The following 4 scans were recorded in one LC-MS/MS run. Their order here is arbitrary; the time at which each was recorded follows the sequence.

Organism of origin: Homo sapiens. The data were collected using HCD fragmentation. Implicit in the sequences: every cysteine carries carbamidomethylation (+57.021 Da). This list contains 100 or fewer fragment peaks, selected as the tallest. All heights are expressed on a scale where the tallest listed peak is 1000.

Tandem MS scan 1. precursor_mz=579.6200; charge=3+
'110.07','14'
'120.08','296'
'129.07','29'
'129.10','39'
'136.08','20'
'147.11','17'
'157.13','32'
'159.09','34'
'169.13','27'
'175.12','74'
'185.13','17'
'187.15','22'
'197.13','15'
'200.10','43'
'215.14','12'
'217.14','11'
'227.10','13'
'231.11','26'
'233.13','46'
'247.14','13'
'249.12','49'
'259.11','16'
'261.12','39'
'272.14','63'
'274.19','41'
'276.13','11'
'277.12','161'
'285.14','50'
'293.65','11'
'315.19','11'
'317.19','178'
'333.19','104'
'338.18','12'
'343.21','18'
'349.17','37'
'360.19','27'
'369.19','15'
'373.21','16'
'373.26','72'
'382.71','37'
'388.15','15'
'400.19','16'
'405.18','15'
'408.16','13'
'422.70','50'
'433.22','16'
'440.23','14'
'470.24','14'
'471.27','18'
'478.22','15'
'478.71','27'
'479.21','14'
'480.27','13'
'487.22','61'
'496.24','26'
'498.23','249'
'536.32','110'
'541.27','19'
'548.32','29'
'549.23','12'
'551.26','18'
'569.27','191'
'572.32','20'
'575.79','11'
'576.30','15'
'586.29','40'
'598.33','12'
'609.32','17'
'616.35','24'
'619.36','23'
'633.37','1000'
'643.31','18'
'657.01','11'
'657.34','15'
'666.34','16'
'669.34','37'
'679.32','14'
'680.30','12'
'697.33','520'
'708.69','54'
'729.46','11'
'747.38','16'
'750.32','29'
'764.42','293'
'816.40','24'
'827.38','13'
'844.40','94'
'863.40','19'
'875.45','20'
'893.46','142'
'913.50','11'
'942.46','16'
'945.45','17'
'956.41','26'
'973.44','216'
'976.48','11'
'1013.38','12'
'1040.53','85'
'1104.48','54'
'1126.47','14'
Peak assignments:
175.12  y1 +R
274.19  y2 +V
373.26  y3 +V
536.32  y4 +Y
633.37  y5 +P
317.19  y5^2
764.42  y6 +M
382.71  y6^2
893.46  y7 +E
1040.53  y8 +F
272.14  b2 +RD
369.19  b3 +P
498.23  b4 +E
569.27  b5 +A
285.14  b5^2
697.33  b6 +Q
349.17  b6^2
844.40  b7 +F
422.70  b7^2
973.44  b8 +E
487.22  b8^2
1104.48  b9 +M
616.35  y5-NH3
875.45  y7-H2O
575.79  y9-H2O^2
551.26  b5-H2O
276.13  b5-H2O^2
679.32  b6-H2O
680.30  b6-NH3
827.38  b7-NH3
956.41  b8-NH3
478.22  b8-H2O^2
478.71  b8-NH3^2
541.27  a5
816.40  a7
945.45  a8
200.10  internal-AQ
227.10  internal-PE
233.13  internal-PY-CO
249.12  internal-FE-CO
259.11  internal-FE-H2O
261.12  internal-PY
277.12  internal-FE
360.19  internal-PYV
405.18  internal-QFE
120.08  immonium F
136.08  immonium Y
576.30  y9-H2O^2 13C
Suggested sequence: RDPEAQFEMPYVVR
Confidence: 0.99
Elution time: 43.1 minutes

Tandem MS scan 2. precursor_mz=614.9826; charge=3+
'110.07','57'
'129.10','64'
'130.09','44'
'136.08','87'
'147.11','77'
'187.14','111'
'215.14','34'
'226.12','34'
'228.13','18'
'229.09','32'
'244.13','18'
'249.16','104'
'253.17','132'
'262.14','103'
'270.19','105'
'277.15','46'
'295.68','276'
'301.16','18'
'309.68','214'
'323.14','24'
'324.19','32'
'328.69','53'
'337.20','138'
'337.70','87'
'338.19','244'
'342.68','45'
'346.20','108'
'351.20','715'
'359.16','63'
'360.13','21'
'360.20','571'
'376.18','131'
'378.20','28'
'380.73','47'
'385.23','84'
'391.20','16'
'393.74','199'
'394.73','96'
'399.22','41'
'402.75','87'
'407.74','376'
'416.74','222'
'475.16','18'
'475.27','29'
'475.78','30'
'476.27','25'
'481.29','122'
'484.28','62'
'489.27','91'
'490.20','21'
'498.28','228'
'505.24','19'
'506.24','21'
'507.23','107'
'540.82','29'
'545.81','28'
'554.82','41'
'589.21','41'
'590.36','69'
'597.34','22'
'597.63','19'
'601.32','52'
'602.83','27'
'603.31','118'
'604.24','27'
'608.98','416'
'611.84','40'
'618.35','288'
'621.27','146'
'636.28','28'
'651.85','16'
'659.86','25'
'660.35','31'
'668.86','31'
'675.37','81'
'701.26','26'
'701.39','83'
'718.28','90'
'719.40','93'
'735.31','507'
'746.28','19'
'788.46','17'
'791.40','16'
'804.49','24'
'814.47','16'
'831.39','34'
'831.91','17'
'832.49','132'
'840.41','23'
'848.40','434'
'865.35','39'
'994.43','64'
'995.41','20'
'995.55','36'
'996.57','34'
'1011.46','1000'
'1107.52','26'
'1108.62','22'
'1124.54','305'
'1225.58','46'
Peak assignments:
147.11  y1 +K
262.14  y2 +D
376.18  y3 +N
507.23  y4 +M
621.27  y5 +N
735.31  y6 +N
848.40  y7 +I
1011.46  y8 +Y
506.24  y8^2
1124.54  y9 +I
1225.58  y10 +T
270.19  b2 +IR
481.29  b4 +PN
618.35  b5 +H
309.68  b5^2
719.40  b6 +T
360.20  b6^2
416.74  b7^2 +I
995.55  b8 +Y
498.28  b8^2
554.82  b9^2 +I
611.84  b10^2 +N
668.86  b11^2 +N
791.40  b13^2 +MN
129.10  y1-H2O
130.09  y1-NH3
244.13  y2-H2O
359.16  y3-NH3
490.20  y4-NH3
604.24  y5-NH3
718.28  y6-NH3
994.43  y8-NH3
1107.52  y9-NH3
253.17  b2-NH3
601.32  b5-NH3
301.16  b5-NH3^2
701.39  b6-H2O
351.20  b6-H2O^2
814.47  b7-H2O
407.74  b7-H2O^2
489.27  b8-H2O^2
545.81  b9-H2O^2
602.83  b10-H2O^2
659.86  b11-H2O^2
660.35  b11-NH3^2
840.41  b14-NH3^2
590.36  a5
608.98  precursor-H2O^3
187.14  internal-TI-CO
215.14  internal-TI
228.13  internal-IN
229.09  internal-NN
249.16  internal-IY-CO
277.15  internal-IY
378.20  internal-TIY
391.20  internal-YIN
475.16  internal-NMND
505.24  internal-YINN
110.07  immonium H
136.08  immonium Y
Suggested sequence: IRPNHTIYINNMNDK
Confidence: 0.99
Elution time: 30.5 minutes

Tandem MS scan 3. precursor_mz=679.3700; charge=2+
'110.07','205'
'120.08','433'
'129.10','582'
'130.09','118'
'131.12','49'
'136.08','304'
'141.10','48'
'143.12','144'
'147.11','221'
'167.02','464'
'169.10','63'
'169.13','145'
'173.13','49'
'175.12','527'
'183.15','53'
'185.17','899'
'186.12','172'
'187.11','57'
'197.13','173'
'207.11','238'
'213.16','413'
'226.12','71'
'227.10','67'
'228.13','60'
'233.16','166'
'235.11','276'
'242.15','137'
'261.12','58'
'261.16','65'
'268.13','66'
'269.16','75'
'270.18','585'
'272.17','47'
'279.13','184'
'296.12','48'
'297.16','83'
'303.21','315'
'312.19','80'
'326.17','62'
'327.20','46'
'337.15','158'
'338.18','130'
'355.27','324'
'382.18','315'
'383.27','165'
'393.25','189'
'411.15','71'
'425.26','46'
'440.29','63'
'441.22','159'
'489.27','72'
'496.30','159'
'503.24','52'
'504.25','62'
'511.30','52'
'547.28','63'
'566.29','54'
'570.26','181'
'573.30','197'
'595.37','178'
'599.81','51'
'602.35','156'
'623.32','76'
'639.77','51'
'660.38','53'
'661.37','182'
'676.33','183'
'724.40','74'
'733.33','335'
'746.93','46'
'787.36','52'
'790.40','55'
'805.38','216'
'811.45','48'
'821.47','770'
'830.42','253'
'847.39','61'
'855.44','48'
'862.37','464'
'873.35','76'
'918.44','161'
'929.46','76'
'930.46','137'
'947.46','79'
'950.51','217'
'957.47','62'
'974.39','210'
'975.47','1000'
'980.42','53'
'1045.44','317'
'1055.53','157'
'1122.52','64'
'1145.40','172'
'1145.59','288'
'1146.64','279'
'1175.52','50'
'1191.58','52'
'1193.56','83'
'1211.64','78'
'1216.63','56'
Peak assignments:
147.11  y1 +K
303.21  y2 +R
547.28  y4 +ED
676.33  y5 +E
805.38  y6 +E
918.44  y7 +I
975.47  y8 +G
1145.59  y10 +GI
573.30  y10^2
213.16  b2 +VI
270.18  b3 +G
383.27  b4 +I
440.29  b5 +G
811.45  b8 +IEE
1055.53  b10 +ED
1211.64  b11 +R
129.10  y1-H2O
130.09  y1-NH3
787.36  y6-H2O
957.47  y8-H2O
185.17  a2
355.27  a4
228.13  internal-GIG
Suggested sequence: VIGIGIEEEDRK
Confidence: 0.99
Elution time: 36.4 minutes

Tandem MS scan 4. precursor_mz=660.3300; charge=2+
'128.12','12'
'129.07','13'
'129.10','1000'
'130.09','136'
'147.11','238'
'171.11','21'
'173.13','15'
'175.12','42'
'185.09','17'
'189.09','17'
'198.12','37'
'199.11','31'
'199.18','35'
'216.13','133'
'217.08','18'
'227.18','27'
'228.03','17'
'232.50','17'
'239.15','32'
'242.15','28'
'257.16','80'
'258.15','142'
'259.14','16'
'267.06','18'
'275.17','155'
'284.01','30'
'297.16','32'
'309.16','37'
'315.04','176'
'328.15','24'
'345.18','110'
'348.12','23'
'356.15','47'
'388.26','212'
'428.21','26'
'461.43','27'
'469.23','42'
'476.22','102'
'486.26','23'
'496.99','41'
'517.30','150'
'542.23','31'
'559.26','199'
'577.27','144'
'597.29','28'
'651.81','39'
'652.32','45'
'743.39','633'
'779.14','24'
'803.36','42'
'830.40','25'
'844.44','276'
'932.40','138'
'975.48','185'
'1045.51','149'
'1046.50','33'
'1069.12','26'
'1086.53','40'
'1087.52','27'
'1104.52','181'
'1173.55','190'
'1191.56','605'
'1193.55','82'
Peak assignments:
147.11  y1 +K
275.17  y2 +Q
388.26  y3 +L
517.30  y4 +E
743.39  y6 +PE
844.44  y7 +T
975.48  y8 +M
1104.52  y9 +E
1191.56  y10 +S
216.13  b2 +KS
345.18  b3 +E
476.22  b4 +M
577.27  b5 +T
803.36  b7 +PE
932.40  b8 +E
1173.55  b10 +LQ
129.10  y1-H2O
130.09  y1-NH3
257.16  y2-H2O
258.15  y2-NH3
198.12  b2-H2O
199.11  b2-NH3
328.15  b3-NH3
559.26  b5-H2O
651.81  precursor-NH3^2
189.09  internal-SE-CO
217.08  internal-SE
242.15  internal-LQ
348.12  internal-SEM
356.15  internal-PEE
469.23  internal-PEEL
597.29  internal-PEELQ
652.32  precursor-NH3^2 13C
Suggested sequence: KSEMTPEELQK
Confidence: 0.99
Elution time: 26.0 minutes